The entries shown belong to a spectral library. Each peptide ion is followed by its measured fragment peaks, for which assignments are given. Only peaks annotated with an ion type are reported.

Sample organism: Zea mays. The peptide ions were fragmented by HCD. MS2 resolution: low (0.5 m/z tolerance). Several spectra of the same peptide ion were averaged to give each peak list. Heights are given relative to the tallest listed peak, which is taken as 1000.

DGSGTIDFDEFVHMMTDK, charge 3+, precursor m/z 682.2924
145.03: 246 = a2+
147.16: 251 = y1+
173.03: 426 = b2+
242.12: 239 = b3-H2O+
245.10: 208 = y2-NH3+
260.12: 185 = b3+
262.17: 211 = y2+
299.14: 145 = b4-H2O+
313.21: 186 = y5++
363.25: 325 = y3+
382.03: 452 = y6++
400.24: 322 = b5-H2O+
494.28: 292 = y4+
513.25: 145 = b6-H2O+
625.35: 506 = y5+
626.27: 201 = y5+ M+1
628.31: 135 = b7-H2O+
700.56: 449 = y11++
758.11: 793 = y12++
762.45: 1000 = y6+
763.44: 275 = y6+ M+1
814.65: 317 = y13++
861.51: 487 = y7+
862.44: 230 = y7+ M+1
884.65: 135 = y15-H2O++
893.69: 152 = y15++
1008.56: 307 = y8+
1009.51: 184 = y8+ M+1
1137.58: 291 = y9+
1138.64: 144 = y9+ M+1
1252.62: 374 = y10+
1253.58: 287 = y10+ M+1
1399.67: 234 = y11+
Assignment confidence: 99%

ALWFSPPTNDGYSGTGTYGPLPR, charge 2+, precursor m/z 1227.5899
159.09: 234 = W immonium
518.39: 30 = b4+
605.46: 27 = b5+
606.40: 14 = b5+ M+1
803.59: 22 = y7+
860.63: 47 = y8+
916.77: 80 = y18-H2O++
925.75: 1000 = y18++
1018.67: 61 = y10+
1325.75: 123 = y13+
1326.79: 71 = y13+ M+1
1440.85: 42 = y14+
1441.80: 22 = y14+ M+1
1554.87: 26 = y15+
1555.81: 22 = y15+ M+1
1655.89: 17 = y16+
1831.92: 13 = y18-H2O+
1849.86: 120 = y18+
1850.90: 95 = y18+ M+1
Assignment confidence: 99%

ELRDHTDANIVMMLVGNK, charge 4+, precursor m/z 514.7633
129.09: 106 = y1-H2O+
147.09: 41 = y1+
215.14: 65 = a2+
244.13: 32 = y2-NH3+
261.17: 57 = y2+
318.19: 152 = y3+
417.28: 182 = y4+
418.21: 38 = y4+ M+1
425.41: 85 = b7-H2O++
434.42: 165 = b7++
469.87: 233 = b8++
517.92: 267 = b9-H2O++
526.90: 1000 = b9++
530.35: 191 = y5+
531.33: 56 = y5+ M+1
583.42: 450 = b10++
632.79: 84 = b11++
651.39: 44 = b5+
661.45: 118 = y6+
662.48: 34 = y6+ M+1
698.53: 35 = b12++
792.48: 203 = y7+
793.44: 56 = y7+ M+1
867.46: 36 = b7+
938.54: 32 = b8+
1052.60: 102 = b9+
1053.52: 46 = b9+ M+1
Assignment confidence: 99%

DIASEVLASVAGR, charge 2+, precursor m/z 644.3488
158.20: 47 = y1-NH3+
175.13: 95 = y1+
201.16: 1000 = a2+
215.21: 53 = y2-NH3+
229.15: 459 = b2+
232.16: 81 = y2+
286.18: 53 = y3-NH3+
300.20: 210 = b3+
303.17: 138 = y3+
359.20: 35 = a4+
369.23: 110 = b4-H2O+
385.26: 40 = y4-NH3+
387.31: 114 = b4+
402.32: 101 = y4+
403.36: 35 = y4+ M+1
489.36: 389 = y5+
490.46: 50 = y5+ M+1
498.25: 125 = b5-H2O+
499.37: 36 = b5-H2O+ M+1
516.36: 71 = b5+
560.38: 664 = y6+
561.39: 133 = y6+ M+1
597.46: 57 = b6-H2O+
615.39: 72 = b6+
656.43: 36 = y7-NH3+
673.52: 853 = y7+
674.52: 152 = y7+ M+1
728.47: 36 = b7+
772.56: 561 = y8+
773.54: 135 = y8+ M+1
883.59: 38 = y9-H2O+
901.61: 314 = y9+
902.59: 84 = y9+ M+1
988.64: 550 = y10+
989.66: 144 = y10+ M+1
1041.63: 48 = y11-H2O+
1059.67: 547 = y11+
1060.67: 175 = y11+ M+1
Assignment confidence: 99%

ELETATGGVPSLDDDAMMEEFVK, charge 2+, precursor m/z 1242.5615
129.23: 65 = y1-H2O+
215.18: 83 = a2+
225.19: 74 = b2-H2O+
243.19: 133 = b2+
344.31: 63 = a3+
372.19: 81 = b3+
393.29: 62 = y3+
455.28: 122 = b4-H2O+
522.38: 82 = y4+
526.31: 94 = b5-H2O+
544.36: 67 = b5+
627.38: 105 = b6-H2O+
651.38: 103 = y5+
741.44: 200 = b8-H2O+
742.45: 97 = b8-H2O+ M+1
759.48: 124 = b8+
782.58: 130 = y6+
840.52: 169 = b9-H2O+
858.49: 76 = b9+
913.60: 85 = y7+
984.57: 146 = y8+
1099.55: 110 = y9+
1214.65: 86 = y10+
1329.62: 101 = y11+
1529.80: 60 = y13+
1608.78: 67 = y14-H2O+
1626.81: 1000 = y14+
1627.85: 735 = y14+ M+1
1839.89: 59 = y17+
Assignment confidence: 99%